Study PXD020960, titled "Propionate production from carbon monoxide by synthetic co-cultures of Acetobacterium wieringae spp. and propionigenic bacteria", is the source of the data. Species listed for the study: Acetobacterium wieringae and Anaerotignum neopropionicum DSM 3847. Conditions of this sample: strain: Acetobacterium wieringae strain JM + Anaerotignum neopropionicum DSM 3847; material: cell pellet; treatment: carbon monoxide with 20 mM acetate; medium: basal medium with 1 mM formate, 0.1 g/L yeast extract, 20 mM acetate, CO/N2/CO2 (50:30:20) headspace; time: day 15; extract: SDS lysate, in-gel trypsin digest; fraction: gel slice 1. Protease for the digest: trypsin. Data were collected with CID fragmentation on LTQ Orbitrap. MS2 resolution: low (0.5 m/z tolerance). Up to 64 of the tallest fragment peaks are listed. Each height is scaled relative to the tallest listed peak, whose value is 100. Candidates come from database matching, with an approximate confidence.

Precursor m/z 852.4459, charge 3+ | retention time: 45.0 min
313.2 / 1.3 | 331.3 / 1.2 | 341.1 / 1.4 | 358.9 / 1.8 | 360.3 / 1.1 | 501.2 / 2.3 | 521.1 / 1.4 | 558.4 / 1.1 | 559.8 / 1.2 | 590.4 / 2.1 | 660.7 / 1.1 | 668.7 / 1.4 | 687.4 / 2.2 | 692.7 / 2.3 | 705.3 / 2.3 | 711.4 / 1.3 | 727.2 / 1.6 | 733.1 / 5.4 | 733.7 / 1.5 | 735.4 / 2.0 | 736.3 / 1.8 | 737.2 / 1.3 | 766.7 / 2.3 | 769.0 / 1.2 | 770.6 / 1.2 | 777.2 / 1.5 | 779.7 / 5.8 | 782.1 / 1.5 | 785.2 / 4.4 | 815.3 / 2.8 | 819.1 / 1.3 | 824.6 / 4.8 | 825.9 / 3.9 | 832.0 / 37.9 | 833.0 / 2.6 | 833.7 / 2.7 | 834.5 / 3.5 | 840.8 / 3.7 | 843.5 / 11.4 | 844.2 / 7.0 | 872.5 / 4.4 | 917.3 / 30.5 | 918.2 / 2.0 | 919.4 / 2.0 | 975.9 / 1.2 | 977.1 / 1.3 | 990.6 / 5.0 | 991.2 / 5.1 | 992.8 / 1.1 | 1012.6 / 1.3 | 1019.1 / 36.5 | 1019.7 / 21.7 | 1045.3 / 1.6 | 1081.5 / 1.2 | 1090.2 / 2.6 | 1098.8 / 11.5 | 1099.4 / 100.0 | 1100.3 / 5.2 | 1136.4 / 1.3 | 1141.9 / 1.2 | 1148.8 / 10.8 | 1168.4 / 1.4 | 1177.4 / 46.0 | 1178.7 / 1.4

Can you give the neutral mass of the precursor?
2554.316 Da, the result of (m/z minus 1.00728) times 3.

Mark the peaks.
ion	m/z
y8	872.5
y12 2+	692.7
y15 2+	815.3
y16 2+	843.5
y17 2+	917.3
y18 2+	990.6
y19 2+	1019.1
y20 2+	1099.4
y21 2+	1148.8
y22 2+	1177.4
y22 3+	785.2
b5-H2O	501.2
b7-H2O	705.3

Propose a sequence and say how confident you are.
TTGVC[Carbamidomethyl]GFFGASSIERLPTEIAITK [confident]

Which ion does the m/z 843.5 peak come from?
The ion y16 2+ accounts for m/z 843.5: the last 16 residues (GASSIERLPTEIAITK), charge 2+.

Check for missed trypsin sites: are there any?
1, after R15.

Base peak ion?
Ion y20 2+ is the peak at m/z 1099.4: the last 20 residues (CGFFGASSIERLPTEIAITK), charge 2+.